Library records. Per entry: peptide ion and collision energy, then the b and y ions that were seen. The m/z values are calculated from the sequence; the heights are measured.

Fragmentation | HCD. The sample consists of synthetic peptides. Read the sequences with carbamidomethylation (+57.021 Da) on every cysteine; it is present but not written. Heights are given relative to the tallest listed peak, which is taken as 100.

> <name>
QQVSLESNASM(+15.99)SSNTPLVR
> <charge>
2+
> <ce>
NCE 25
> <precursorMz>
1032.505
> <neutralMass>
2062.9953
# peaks
175.1190/27 <y1>
257.1244/14 <b2>
356.1928/16 <b3>
484.3242/100 <y4>
585.3719/17 <y5>
685.3515/14 <b6>
786.4468/17 <y7>
873.4789/28 <y8>
1020.5143/26 <y9>
1107.5463/75 <y10>
1178.5834/51 <y11>
1292.6263/24 <y12>
1379.6583/50 <y13>
1508.7009/42 <y14>
1708.8170/24 <y16>

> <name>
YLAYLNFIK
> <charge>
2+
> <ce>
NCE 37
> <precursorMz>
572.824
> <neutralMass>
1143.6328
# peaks
147.1128/25 <y1>
260.1969/20 <y2>
261.1577/4 <y4(2+)>
277.1547/90 <b2>
348.1918/41 <b3>
407.2653/33 <y3>
521.3082/40 <y4>
634.3923/35 <y5>
797.4556/36 <y6>
868.4927/100 <y7>
981.5768/16 <y8>

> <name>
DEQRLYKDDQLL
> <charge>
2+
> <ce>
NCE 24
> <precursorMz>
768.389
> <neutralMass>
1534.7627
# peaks
132.1019/4 <y1>
245.0768/6 <b2>
245.1860/8 <y2>
373.1354/2 <b3>
373.2445/13 <y3>
488.2715/4 <y4>
524.7565/3 <b8(2+)>
529.2365/11 <b4>
582.2700/18 <b9(2+)>
603.2985/4 <y5>
642.3206/21 <b5>
646.3539/32 <y10(2+)>
702.8413/100 <b11(2+)>
710.8752/40 <y11(2+)>
731.3934/13 <y6>
805.3839/72 <b6>
894.4567/4 <y7>
933.4789/20 <b7>
1007.5408/3 <y8>
1048.5059/12 <b8>
1163.5327/15 <b9>
1291.5913/2 <b10>

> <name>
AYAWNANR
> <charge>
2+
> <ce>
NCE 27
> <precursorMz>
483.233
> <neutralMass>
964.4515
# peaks
175.1190/7 <y1>
235.1077/48 <b2>
289.1619/4 <y2>
306.1448/12 <b3>
330.6642/4 <y5(2+)>
360.1990/9 <y3>
366.1828/3 <y6(2+)>
447.7145/3 <y7(2+)>
474.2419/41 <y4>
492.2242/1 <b4>
660.3212/56 <y5>
731.3583/100 <y6>
894.4217/3 <y7>

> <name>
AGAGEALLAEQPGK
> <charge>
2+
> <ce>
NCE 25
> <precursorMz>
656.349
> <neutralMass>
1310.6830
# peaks
129.0659/8 <b2>
147.1128/4 <y1>
200.1030/10 <b3>
204.1343/5 <y2>
257.1244/10 <b4>
301.1870/94 <y3>
386.1670/28 <b5>
428.2504/7 <y8(2+)>
457.2041/27 <b6>
556.8010/1 <y11(2+)>
558.2882/31 <y5>
570.2882/38 <b7>
592.3195/2 <y12(2+)>
620.8303/2 <y13(2+)>
629.3253/96 <y6>
683.3723/27 <b8>
742.4094/100 <y7>
754.4094/20 <b9>
855.4935/66 <y8>
883.4520/14 <b10>
926.5306/74 <y9>
1011.5106/21 <b11>
1055.5731/16 <y10>
1112.5946/21 <y11>

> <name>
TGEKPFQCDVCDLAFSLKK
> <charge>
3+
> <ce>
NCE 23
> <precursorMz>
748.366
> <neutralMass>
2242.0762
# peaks
147.1128/54 <y1>
159.0764/18 <b2>
275.2078/18 <y2>
288.1190/25 <b3>
394.7005/14 <b7(2+)>
416.2140/36 <b4>
461.2738/15 <y8(2+)>
475.3239/31 <y4>
532.2293/91 <b9(2+)>
541.2892/61 <y9(2+)>
581.7635/38 <b10(2+)>
590.8234/48 <y10(2+)>
622.3923/44 <y5>
648.3369/20 <y11(2+)>
660.3351/37 <b6>
693.4294/45 <y6>
719.2923/58 <b12(2+)>
728.3522/33 <y12(2+)>
775.8344/19 <b13(2+)>
788.3937/66 <b7>
806.5134/23 <y7>
811.3529/22 <b14(2+)>
914.4420/100 <y15(2+)>
921.5404/42 <y8>
978.4895/28 <y16(2+)>
1063.4513/29 <b9>
1081.5710/67 <y9>
1162.5198/22 <b10>

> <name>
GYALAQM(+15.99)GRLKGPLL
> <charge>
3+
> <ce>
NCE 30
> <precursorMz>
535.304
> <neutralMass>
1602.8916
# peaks
132.1019/8 <y1>
221.0921/57 <b2>
245.1860/2 <y2>
292.1292/41 <b3>
342.2387/6 <y3>
399.2602/10 <y4>
405.2133/2 <b4>
427.2845/2 <y8(2+)>
500.8022/3 <y9(2+)>
564.8315/22 <y10(2+)>
600.3501/92 <y11(2+)>
640.4392/1 <y6>
656.8921/68 <y12(2+)>
680.3637/2 <b13(2+)>
692.4106/100 <y13(2+)>
736.9058/3 <b14(2+)>
853.5618/3 <y8>
1000.5972/3 <y9>
1128.6558/1 <y10>

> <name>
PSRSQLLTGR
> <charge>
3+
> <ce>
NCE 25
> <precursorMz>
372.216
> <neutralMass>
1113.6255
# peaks
167.0977/1 <y3(2+)>
175.1190/8 <y1>
223.6397/2 <y4(2+)>
232.1404/7 <y2>
278.6455/20 <b5(2+)>
280.1818/2 <y5(2+)>
333.1881/59 <y3>
335.1876/22 <b6(2+)>
391.7296/2 <b7(2+)>
446.2722/37 <y4>
465.7776/6 <y8(2+)>
509.2936/100 <y9(2+)>
556.2838/23 <b5>
559.3562/8 <y5>
669.3679/25 <b6>

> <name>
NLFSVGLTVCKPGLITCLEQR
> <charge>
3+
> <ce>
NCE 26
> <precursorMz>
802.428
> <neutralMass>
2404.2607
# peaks
175.1190/4 <y1>
228.1343/28 <b2>
303.1775/4 <y2>
375.2027/23 <b3>
462.2347/6 <b4>
545.2897/2 <y9(2+)>
545.3042/2 <y4>
561.3031/3 <b5>
593.8161/5 <y10(2+)>
618.3246/2 <b6>
657.8635/5 <y11(2+)>
705.3348/3 <y5>
731.4086/2 <b7>
737.8789/13 <y12(2+)>
787.4131/12 <y13(2+)>
806.3825/8 <y6>
837.9370/35 <y14(2+)>
894.4789/19 <y15(2+)>
919.4666/5 <y7>
922.9897/100 <y16(2+)>
972.5239/26 <y17(2+)>
1016.0399/62 <y18(2+)>
1089.5721/64 <y9>
1089.5741/64 <y19(2+)>
1186.6249/26 <y10>
1314.7198/3 <y11>
1474.7505/3 <y12>
1573.8188/2 <y13>

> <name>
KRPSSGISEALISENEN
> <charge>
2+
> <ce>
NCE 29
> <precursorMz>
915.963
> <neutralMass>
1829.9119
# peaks
133.0608/18 <y1>
376.1463/33 <y3>
505.1889/13 <y4>
507.2724/19 <b10(2+)>
563.8144/59 <b11(2+)>
592.2209/31 <y5>
620.3564/28 <b12(2+)>
705.3050/23 <y6>
726.4257/25 <b7>
728.3937/17 <b14(2+)>
849.9365/100 <b16(2+)>
942.5003/24 <b9>
1013.5374/27 <b10>
1126.6215/54 <b11>
1239.7056/90 <b12>

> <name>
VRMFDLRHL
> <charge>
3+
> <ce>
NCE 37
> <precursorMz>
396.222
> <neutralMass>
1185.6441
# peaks
132.1019/24 <y1>
213.1346/4 <y3(2+)>
256.1768/50 <b2>
269.1608/25 <y2>
269.6766/25 <y4(2+)>
327.1901/1 <y5(2+)>
387.2173/20 <b3>
425.2619/42 <y3>
459.7525/23 <b7(2+)>
534.2857/11 <b4>
538.3460/20 <y4>
544.2951/2 <y8(2+)>
649.3126/100 <b5>
653.3729/11 <y5>
762.3967/10 <b6>
800.4413/2 <y6>
918.4978/3 <b7>

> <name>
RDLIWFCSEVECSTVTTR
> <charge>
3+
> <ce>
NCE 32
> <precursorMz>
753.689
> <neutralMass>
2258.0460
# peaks
175.1190/47 <y1>
377.2143/30 <y3>
385.2194/7 <b3>
416.2292/9 <b6(2+)>
476.2827/21 <y4>
498.3035/45 <b4>
577.3304/18 <y5>
664.3624/42 <y6>
684.3828/60 <b5>
824.3931/66 <y7>
831.4512/43 <b6>
953.4357/100 <y8>
991.4818/24 <b7>
1052.5040/39 <y9>
1207.5564/45 <b9>
1268.5787/11 <y11>

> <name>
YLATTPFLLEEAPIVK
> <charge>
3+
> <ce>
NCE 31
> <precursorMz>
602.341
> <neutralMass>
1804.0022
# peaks
147.1128/19 <y1>
246.1812/24 <y2>
277.1547/31 <b2>
456.3181/60 <y4>
527.3552/38 <y5>
656.3978/46 <y6>
785.4404/100 <y7>
794.4083/13 <b7>
898.5244/60 <y8>
1011.6085/22 <y9>